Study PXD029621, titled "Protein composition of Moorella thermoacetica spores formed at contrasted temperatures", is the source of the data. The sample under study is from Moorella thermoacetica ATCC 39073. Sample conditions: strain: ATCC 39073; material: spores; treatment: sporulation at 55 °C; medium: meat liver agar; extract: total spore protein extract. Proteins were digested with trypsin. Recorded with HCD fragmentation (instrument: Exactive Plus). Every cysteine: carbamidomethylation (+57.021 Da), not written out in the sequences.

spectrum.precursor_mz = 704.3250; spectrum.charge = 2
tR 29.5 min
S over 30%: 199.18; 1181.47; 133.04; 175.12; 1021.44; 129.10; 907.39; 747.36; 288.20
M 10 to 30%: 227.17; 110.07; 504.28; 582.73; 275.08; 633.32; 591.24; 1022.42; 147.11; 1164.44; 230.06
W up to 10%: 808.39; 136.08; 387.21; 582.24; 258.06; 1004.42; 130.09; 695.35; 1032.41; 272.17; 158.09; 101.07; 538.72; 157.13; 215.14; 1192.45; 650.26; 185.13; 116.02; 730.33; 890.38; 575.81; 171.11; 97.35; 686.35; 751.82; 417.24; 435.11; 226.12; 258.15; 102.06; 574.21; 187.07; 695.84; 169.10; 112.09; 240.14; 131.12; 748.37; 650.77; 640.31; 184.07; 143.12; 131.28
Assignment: LICNCNESELR (0.90)
PTMs: only the fixed ones
Calculated mass: 1406.6282 Da
Error: +5.1 ppm
Share of listed intensity explained: 70%
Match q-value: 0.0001
Neutral mass: 1406.635 Da
Stretches of unproven order: none
Fragment matches:
- y1+, 175.12
- y2+, 288.20
- y3+, 417.24
- y4+, 504.28
- y5+, 633.32
- y6+, 747.36
- y7+, 907.39
- y8+, 1021.44
- y9+, 1181.47
- y9++, 591.24
- b2+, 227.17
- b3+, 387.21
- y1-NH3+, 158.09
- y6-NH3+, 730.33
- y8-NH3+, 1004.42
- y9-NH3+, 1164.44
- y9-H2O++, 582.24
- y9-NH3++, 582.73
- a2+, 199.18
- int(CN), 275.08
- int(CNC), 435.11
- imm(E), 102.06
- imm(R-NH3), 112.09
- imm(C(cam)), 133.04